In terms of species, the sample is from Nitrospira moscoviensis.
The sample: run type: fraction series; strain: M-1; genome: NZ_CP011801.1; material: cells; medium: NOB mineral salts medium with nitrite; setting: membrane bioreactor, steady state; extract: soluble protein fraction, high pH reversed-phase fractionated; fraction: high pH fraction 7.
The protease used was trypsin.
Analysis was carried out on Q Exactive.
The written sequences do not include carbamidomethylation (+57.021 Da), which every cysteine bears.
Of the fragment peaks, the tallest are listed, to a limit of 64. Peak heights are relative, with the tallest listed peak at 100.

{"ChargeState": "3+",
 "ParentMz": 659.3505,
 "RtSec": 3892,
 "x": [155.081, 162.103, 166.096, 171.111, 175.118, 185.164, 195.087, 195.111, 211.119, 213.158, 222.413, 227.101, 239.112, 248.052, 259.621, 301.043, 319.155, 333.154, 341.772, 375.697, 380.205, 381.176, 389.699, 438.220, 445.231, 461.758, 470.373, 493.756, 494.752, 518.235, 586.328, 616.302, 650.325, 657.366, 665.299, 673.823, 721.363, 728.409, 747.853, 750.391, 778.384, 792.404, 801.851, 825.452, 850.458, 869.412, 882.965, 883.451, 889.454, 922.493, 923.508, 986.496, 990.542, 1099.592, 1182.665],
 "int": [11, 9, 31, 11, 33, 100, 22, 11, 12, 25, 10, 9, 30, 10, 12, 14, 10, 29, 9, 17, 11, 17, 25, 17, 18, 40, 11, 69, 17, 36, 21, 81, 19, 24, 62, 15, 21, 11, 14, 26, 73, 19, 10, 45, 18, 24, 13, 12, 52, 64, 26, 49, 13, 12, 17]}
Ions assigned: 175.118 -> y1 +R, 650.325 -> y6, 721.363 -> y7 +A, 792.404 -> y8 +A, 889.454 -> y9 +P, 445.231 -> y9^2+, 986.496 -> y10 +P, 493.756 -> y10^2+, 1099.592 -> y11 +L, 213.158 -> b2 +VL, 990.542 -> b9, 586.328 -> y6-CH4SO, 657.366 -> y7-CH4SO, 825.452 -> y9-CH4SO, 461.758 -> y10-CH4SO^2+, 1182.665 -> y12-CH4SO, 185.164 -> a2, 381.176 -> int. PGPE, 518.235 -> int. PGPEH, 665.299 -> int. PGPEHF
Putative IDs: {"VLPGPEHFLPPAAASM(+15.99)GIR": "fairly confident"}
Modifications: oxidation on M16 | Precursor error: -2.7 ppm | Cleavages seen: 8 of 18 | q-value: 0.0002 | Organism: Nitrospira moscoviensis | Neutral mass: 1975.030 Da | Order taken from the database: V1-L2, P3-F8, A14-I18